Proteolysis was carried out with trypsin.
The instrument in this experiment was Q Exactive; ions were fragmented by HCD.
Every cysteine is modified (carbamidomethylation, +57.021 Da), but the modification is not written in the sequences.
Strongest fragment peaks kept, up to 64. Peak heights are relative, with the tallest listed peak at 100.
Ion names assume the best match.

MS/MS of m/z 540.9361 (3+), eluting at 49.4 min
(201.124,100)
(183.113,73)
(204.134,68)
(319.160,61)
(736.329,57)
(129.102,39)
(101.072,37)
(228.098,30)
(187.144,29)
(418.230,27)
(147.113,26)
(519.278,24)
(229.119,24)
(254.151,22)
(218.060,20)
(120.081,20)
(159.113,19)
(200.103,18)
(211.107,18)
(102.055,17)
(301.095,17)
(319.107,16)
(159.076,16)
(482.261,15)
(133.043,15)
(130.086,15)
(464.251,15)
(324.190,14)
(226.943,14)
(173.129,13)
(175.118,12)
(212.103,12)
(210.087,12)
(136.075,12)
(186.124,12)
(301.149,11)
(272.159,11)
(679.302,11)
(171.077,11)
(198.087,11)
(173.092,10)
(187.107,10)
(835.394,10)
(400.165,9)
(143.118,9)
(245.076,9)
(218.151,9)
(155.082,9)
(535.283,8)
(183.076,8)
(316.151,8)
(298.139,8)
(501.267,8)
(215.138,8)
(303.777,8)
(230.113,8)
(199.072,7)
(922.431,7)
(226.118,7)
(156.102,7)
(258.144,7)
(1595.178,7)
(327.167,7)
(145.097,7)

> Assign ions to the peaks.
ion	m/z
immonium Q	101.072
a1	102.055
y1-H2O	129.102
y1-NH3	130.086
immonium C(cam)	133.043
int(TA-CO)	145.097
y1	147.113
int(TA-H2O)	155.082
int(GT)	159.076
int(TA)	173.092
y2-H2O	186.124
y2-NH3	187.107
int(AQ)	200.103
a2	201.124
y2	204.134
b2-H2O	211.107
int(GTA-H2O)	212.103
int(GC)	218.060
b2	229.119
int(GTA)	230.113
int(LGT-H2O)	254.151
int(LGT)	272.159
int(TVD-H2O)	298.139
int(GCT-H2O)	301.095
y3-H2O	301.149
int(TVD)	316.151
int(GCT)	319.107
y3	319.160
b3-H2O	324.190
y4	418.230
b5-H2O	482.261
y5-H2O	501.267
y5	519.278
y6	679.302
y7	736.329
y8	835.394
y9	922.431

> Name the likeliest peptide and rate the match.
EVLGTAQSVGCTVDGK
Match confidence: very high, 99%
Lower-ranked matches: none

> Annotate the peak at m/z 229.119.
Ion: b2. m/z: 229.119. Corresponds to the first 2 residues (EV), charge 1+.

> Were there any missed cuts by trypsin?
Zero missed sites.

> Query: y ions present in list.
y1, y2, y3, y4, y5, y6, y7, y8 and y9.